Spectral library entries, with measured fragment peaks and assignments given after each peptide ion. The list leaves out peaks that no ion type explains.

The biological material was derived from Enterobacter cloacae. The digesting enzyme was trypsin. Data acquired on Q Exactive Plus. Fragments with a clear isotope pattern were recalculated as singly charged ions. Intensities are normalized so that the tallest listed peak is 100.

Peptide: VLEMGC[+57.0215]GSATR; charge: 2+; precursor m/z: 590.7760
> m/z 84.045 intensiteit 7 = imm. E-H2O
> m/z 86.097 intensiteit 60 = imm. L/I
> m/z 102.056 intensiteit 5 = imm. E
> m/z 104.054 intensiteit 3 = imm. M
> m/z 131.082 intensiteit 3 = int. SA-CO
> m/z 133.043 intensiteit 4 = imm. C(cam)
> m/z 145.061 intensiteit 3 = int. GS
> m/z 158.093 intensiteit 3 = y1-NH3
> m/z 159.077 intensiteit 3 = int. SA
> m/z 175.119 intensiteit 18 = y1
> m/z 185.165 intensiteit 77 = a2
> m/z 213.160 intensiteit 49 = b2
> m/z 215.140 intensiteit 5 = int. LE-CO
> m/z 243.134 intensiteit 9 = int. LE
> m/z 342.204 intensiteit 23 = b3
> m/z 491.258 intensiteit 21 = y5
> m/z 651.290 intensiteit 18 = y6
> m/z 708.311 intensiteit 72 = y7
> m/z 839.351 intensiteit 74 = y8
> m/z 950.388 intensiteit 6 = y9-H2O
> m/z 951.365 intensiteit 3 = y9-NH3
> m/z 968.394 intensiteit 100 = y9
> m/z 1081.483 intensiteit 9 = y10
Confidence in the match: high

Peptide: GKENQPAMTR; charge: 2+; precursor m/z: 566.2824
> m/z 84.081 intensiteit 15 = imm. K-NH3
> m/z 169.098 intensiteit 4 = b2-NH3
> m/z 175.119 intensiteit 20 = y1
> m/z 186.124 intensiteit 31 = b2
> m/z 297.157 intensiteit 9 = b3-H2O
> m/z 315.167 intensiteit 7 = b3
> m/z 407.205 intensiteit 5 = y3
> m/z 540.245 intensiteit 4 = b5-NH3
> m/z 558.271 intensiteit 7 = y5-NH3
> m/z 575.298 intensiteit 100 = y5
> m/z 703.353 intensiteit 14 = y6
> m/z 800.379 intensiteit 4 = y7-NH3
> m/z 817.401 intensiteit 39 = y7
> m/z 946.444 intensiteit 52 = y8
> m/z 1131.555 intensiteit 96 = precursor
Confidence in the match: high